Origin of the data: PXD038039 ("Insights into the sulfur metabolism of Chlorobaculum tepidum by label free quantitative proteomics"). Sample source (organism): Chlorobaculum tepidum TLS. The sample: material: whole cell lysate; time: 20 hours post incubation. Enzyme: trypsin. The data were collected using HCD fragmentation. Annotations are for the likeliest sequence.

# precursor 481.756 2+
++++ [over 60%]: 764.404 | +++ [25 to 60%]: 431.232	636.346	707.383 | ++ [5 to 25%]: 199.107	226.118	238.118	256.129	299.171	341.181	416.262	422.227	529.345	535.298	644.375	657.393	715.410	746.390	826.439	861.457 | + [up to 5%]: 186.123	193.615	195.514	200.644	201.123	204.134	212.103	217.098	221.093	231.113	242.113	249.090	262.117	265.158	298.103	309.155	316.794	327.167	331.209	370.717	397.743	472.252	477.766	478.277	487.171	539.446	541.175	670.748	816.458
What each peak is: [(199.107, "b_2"), (226.118, "int(PGA)"), (238.118, "b_3-H2O"), (256.129, "b_3"), (262.117, "int(GFG)"), (299.171, "a_4"), (309.155, "b_4-H2O"), (327.167, "b_4"), (331.209, "y_3"), (422.227, "y_9-H2O^2"), (431.232, "y_9^2"), (478.277, "y_4"), (535.298, "y_5"), (636.346, "y_6"), (707.383, "y_7"), (746.390, "y_8-H2O"), (764.404, "y_8"), (861.457, "y_9")]
Match: TPGATGFGVR (very strong)
Mods: none; Formula: C42H67N13O13; Theoretical neutral mass: 961.4981 Da; Share of listed intensity explained: 72%; Backbone bonds with an ion: 7 of 9; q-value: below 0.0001; Source protein: Probable cytosol aminopeptidase (pepA, Q8KD74); Protein's organism: Chlorobaculum tepidum; Observed mass: 961.497 Da; Order taken from the database: G8-R10
Probable second peptide in the scan: M[Oxidation]TADLGIAR/2 at m/z 482.25, with b_2 249.090, y_4 416.262, y_5 529.345, y_6 644.375, y_7 715.410, y_8 816.458